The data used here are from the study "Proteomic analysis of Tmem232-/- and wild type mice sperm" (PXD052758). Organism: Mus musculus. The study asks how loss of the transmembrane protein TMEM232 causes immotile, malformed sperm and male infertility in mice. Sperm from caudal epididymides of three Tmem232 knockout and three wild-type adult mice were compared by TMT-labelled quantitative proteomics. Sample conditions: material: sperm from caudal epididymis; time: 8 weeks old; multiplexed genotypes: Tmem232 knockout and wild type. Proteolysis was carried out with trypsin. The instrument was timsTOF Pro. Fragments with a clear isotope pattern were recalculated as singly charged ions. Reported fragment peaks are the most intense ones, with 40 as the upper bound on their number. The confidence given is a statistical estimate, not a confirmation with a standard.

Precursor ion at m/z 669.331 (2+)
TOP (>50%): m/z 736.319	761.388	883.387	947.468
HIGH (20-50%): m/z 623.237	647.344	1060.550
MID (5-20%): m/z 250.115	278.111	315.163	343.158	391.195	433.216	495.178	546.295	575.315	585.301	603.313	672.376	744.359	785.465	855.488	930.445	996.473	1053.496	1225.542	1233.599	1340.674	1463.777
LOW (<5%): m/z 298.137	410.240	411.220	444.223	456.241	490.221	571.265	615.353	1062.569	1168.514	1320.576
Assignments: 250.12 a2 | 278.11 b2 | 315.16 LNS internal | 391.20 b3 | 433.22 y4 | 546.30 y5 | 603.31 y10-H2O^2+ | 647.34 y6 | 744.36 y7-NH3 | 761.39 y7 | 930.45 y8-NH3 | 947.47 y8 | 1060.55 y9
Putative peptide: NYIWNTLNSGR
Probability correct: 0.99
Calculated mass: 1336.6524 Da | Bonds covered: 6 of 10 | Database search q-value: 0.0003 | Measured neutral mass: 1336.647 Da | Order not fixed by the main ion series: N1-Y2, N8-R11